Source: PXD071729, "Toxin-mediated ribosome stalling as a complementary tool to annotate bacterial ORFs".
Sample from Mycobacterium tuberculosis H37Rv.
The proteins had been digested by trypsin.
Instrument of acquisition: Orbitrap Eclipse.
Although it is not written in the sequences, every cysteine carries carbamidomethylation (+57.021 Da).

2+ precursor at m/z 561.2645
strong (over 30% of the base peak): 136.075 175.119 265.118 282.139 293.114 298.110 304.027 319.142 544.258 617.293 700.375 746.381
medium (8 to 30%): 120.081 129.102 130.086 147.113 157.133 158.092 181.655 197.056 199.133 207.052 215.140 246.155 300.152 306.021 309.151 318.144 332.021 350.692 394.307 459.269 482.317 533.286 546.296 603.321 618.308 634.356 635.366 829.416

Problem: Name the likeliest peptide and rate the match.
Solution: YEEPGSGLNR
Chance of being right: 99%
Lower-ranked matches: none

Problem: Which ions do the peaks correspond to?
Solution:
- y7+, 700.38
- y1+, 175.12
- Imm-Y, 136.08
- a2+, 265.12
- b2+, 293.11
- y6+, 603.32
- y8+, 829.42
- y7++, 350.69
- y1-NH3+, 158.09
- y5+, 546.30
- y4+, 459.27